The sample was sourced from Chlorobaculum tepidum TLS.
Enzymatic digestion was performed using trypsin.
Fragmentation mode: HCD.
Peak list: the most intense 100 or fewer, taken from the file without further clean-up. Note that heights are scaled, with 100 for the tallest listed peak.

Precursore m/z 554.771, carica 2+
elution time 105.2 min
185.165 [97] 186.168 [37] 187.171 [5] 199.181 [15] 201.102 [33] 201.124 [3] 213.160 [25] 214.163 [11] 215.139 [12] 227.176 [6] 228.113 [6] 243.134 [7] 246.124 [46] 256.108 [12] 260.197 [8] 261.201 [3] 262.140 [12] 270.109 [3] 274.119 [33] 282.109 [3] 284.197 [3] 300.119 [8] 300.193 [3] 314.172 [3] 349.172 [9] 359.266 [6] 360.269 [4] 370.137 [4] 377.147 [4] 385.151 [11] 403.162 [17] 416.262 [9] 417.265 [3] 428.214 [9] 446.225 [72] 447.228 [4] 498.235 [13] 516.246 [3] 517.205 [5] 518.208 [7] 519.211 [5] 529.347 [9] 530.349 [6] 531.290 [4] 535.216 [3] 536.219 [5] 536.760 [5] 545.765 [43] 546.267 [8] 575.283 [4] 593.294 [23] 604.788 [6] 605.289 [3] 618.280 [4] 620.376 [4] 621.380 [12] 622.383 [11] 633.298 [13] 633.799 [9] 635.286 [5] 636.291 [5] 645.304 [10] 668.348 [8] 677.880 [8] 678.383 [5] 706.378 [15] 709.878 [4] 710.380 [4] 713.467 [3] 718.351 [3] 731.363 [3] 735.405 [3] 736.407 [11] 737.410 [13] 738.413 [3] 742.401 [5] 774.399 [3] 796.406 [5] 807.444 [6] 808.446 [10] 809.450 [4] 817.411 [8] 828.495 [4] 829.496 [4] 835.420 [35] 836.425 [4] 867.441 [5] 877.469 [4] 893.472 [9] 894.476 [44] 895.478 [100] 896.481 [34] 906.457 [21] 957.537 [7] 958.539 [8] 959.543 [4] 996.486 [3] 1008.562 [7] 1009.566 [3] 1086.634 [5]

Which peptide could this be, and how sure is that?
W[Oxidation]AELFPSDK
Estimated confidence: good

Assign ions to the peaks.
246.124 -> a2+, 256.108 -> b2-H2O+, 262.140 -> y2+, 274.119 -> b2+, 282.109 -> int. PSD-H2O, 300.119 -> int. PSD, 314.172 -> int. AEL, 349.172 -> y3+, 385.151 -> b3-H2O+, 403.162 -> b3+, 428.214 -> y4-H2O+, 446.225 -> y4+, 447.228 -> y4+ isotope, 498.235 -> b4-H2O+, 516.246 -> b4+, 545.765 -> parent-H2O++, 546.267 -> parent-H2O++ isotope, 575.283 -> y5-H2O+, 593.294 -> y5+, 645.304 -> b5-H2O+, 706.378 -> y6+, 817.411 -> y7-H2O+, 835.420 -> y7+, 836.425 -> y7+ isotope, 906.457 -> y8+

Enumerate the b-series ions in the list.
b2, b3 and b4.

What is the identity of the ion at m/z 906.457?
The peak at m/z 906.457 is assigned to y8+, which represents the last 8 residues (AELFPSDK), charge 1+.